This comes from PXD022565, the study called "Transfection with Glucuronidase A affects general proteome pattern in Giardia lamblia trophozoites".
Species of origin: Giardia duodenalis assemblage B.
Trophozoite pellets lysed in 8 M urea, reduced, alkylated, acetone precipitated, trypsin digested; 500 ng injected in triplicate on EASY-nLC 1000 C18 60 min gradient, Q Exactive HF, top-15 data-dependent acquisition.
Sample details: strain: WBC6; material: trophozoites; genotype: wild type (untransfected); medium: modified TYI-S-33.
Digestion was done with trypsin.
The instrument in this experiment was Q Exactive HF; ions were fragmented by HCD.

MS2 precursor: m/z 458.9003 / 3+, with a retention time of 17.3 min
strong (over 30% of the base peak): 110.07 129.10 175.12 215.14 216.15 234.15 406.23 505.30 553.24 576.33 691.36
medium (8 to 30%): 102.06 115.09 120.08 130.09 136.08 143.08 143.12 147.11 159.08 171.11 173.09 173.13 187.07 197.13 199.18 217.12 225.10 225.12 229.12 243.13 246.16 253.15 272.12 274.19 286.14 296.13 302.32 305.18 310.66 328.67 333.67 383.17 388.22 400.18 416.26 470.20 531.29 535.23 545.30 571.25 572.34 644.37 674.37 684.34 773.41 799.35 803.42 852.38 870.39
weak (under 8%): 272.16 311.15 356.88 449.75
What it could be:
1. TGHSSTLDAVTASK (99%)
PTMs: none
Monoisotopic mass: 1373.6787 Da
Mass error: +0.3 ppm
Explained intensity: 63%
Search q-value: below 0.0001
Observed mass: 1373.679 Da
Matched peaks:
ion	m/z
y4	406.23
y7	691.36
b6-H2O	553.24
y2	234.15
y5	505.30
y1-H2O	129.10
y6	576.33
imm H	110.07
internal-TL	215.14
y3	305.18
b6	571.25
y1	147.11
b2	159.08
internal-DA	187.07
b8	799.35
internal-TA	173.09
b9	870.39
y2-NH3	217.12
b3	296.13
internal-AV-CO	143.12
internal-TL-H2O	197.13
internal-HS	225.10
b8²⁺	400.18
y1-NH3	130.09
b7	684.34
y4-H2O	388.22
internal-AV	171.11
b4	383.17
b9-H2O	852.38
internal-DAV	286.14
y5²⁺	253.15
b5	470.20
internal-LD	229.12
b7-H2O²⁺	333.67
internal-AVT	272.16